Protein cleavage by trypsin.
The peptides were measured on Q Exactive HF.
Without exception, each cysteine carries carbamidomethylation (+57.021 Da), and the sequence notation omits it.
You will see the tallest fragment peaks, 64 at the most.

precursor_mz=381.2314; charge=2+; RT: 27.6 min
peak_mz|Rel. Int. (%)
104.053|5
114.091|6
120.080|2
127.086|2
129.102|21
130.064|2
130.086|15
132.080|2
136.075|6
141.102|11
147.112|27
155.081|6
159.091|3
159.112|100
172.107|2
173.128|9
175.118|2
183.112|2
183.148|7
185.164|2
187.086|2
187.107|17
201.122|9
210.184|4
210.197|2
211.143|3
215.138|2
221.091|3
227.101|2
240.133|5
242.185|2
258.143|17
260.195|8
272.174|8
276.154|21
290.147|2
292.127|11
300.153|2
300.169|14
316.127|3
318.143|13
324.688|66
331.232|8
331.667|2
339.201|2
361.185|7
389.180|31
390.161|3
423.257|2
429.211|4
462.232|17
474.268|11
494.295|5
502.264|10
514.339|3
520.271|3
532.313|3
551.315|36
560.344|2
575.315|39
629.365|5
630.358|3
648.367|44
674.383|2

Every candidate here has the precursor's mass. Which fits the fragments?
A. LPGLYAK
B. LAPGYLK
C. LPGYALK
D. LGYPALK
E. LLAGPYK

Option C, LPGYALK. Number of matched b and y ions: 6 for A, 7 for B, 9 for C, 6 for D and 3 for E.

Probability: 0.99
Peaks accounted for: 129.102 y1-H2O, 130.086 y1-NH3, 136.075 immonium Y, 147.112 y1, 183.148 a2, 211.143 b2, 242.185 y2-H2O, 260.195 y2, 292.127 int GYA, 318.143 int PGY, 324.688 y6 2+, 331.232 y3, 389.180 int PGYA, 474.268 a5, 494.295 y4, 502.264 b5, 551.315 y5, 648.367 y6